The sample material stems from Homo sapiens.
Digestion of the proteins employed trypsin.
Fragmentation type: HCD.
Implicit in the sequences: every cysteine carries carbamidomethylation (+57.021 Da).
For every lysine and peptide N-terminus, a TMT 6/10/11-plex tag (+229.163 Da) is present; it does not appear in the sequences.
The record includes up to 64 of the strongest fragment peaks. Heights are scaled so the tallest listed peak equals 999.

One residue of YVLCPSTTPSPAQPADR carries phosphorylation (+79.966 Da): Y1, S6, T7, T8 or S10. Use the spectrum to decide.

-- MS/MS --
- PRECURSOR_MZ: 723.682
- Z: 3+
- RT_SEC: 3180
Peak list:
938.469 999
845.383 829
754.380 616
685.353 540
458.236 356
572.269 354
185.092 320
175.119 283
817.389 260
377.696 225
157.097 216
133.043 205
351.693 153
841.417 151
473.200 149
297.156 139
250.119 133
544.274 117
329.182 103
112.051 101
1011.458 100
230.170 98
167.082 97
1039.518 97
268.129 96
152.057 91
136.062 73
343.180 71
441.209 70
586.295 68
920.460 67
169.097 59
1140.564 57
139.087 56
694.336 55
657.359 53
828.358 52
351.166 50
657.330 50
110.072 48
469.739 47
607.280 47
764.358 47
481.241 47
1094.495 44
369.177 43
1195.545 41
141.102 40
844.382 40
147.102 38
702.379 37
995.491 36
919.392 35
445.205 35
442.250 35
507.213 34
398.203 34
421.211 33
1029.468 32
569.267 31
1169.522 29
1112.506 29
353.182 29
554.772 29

Looking at b2 at 572.269, b3 at 685.353 and b4 at 845.383, the match is with Y1, not with S6. Take b2 at 572.269, b3 at 685.353 and b4 at 845.383: this evidence fits Y1 and not T7. Agreement with b2 at 572.269, b3 at 685.353 and b4 at 845.383 is found for Y1 but not for T8. The answer is Y1, corresponding to Y[+79.9663]VLCPSTTPSPAQPADR.

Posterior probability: 99%
Explained peaks: 175.119 = y1 +R; 458.236 = y4 +PAD; 586.295 = y5 +Q; 657.330 = y6 +A; 754.380 = y7 +P; 377.696 = y7++; 841.417 = y8 +S; 421.211 = y8++; 938.469 = y9 +P; 469.739 = y9++; 1039.518 = y10 +T; 1140.564 = y11 +T; 473.200 = b1 +Y[+79.9663]; 572.269 = b2 +V; 685.353 = b3 +L; 845.383 = b4 +C; 1029.468 = b6 +PS; 441.209 = y4-NH3; 569.267 = y5-NH3; 920.460 = y9-H2O; 1011.458 = b6-H2O; 1112.506 = b7-H2O; 445.205 = a1; 544.274 = a2; 657.359 = a3; 817.389 = a4; 141.102 = internal-PA-CO; 157.097 = internal-PS-CO; 167.082 = internal-PS-H2O; 169.097 = internal-PA; 185.092 = internal-PS; 297.156 = internal-PAQ; 353.182 = internal-PSPA; 481.241 = internal-PSPAQ; 133.043 = imm. C(cam); 230.170 = cleaved tag